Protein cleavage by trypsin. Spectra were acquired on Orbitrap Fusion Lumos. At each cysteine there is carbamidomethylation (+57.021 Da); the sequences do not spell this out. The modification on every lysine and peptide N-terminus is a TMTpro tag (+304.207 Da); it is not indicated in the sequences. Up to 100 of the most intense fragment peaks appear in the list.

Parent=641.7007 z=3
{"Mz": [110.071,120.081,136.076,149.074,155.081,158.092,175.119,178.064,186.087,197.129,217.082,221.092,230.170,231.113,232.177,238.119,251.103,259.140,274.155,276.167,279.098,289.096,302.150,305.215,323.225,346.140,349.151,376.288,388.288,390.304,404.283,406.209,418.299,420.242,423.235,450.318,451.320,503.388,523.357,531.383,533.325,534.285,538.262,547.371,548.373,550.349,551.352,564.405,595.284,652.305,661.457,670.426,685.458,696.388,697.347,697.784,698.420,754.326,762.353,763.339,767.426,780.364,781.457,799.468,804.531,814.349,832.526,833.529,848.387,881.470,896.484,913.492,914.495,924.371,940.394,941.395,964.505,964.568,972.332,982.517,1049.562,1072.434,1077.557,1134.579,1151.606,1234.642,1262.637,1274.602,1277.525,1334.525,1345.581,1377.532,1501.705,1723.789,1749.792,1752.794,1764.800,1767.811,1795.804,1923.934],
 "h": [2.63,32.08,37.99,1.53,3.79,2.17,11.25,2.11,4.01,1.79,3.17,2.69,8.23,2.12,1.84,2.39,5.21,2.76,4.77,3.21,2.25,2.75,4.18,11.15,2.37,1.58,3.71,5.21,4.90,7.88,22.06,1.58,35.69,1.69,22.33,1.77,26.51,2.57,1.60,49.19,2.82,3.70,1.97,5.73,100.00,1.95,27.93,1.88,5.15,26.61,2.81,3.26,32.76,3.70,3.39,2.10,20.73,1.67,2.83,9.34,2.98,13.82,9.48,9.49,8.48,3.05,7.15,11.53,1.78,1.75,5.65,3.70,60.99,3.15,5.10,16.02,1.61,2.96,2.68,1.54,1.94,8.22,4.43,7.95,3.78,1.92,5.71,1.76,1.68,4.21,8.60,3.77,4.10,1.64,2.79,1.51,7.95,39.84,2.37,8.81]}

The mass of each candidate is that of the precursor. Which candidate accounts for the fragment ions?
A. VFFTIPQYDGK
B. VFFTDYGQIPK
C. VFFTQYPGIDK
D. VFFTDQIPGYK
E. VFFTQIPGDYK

VFFTDYGQIPK, candidate B.

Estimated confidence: secure, 99%
Fragment matches: 120.08 -> immonium F; 136.08 -> immonium Y; 158.09 -> GQ-CO internal; 186.09 -> GQ internal; 217.08 -> TD internal; 221.09 -> YG internal; 251.10 -> DY-CO internal; 279.10 -> DY internal; 305.22 -> whole tag; 349.15 -> YGQ internal; 376.29 -> a1; 404.28 -> b1; 451.32 -> y1; 523.36 -> a2; 548.37 -> y2; 551.35 -> b2; 661.46 -> y3; 670.43 -> a3; 698.42 -> b3; 781.46 -> b4-H2O; 799.47 -> b4; 896.48 -> b5-H2O; 914.50 -> b5; 1049.56 -> a6; 1077.56 -> b6; 1134.58 -> b7; 1234.64 -> a8; 1262.64 -> b8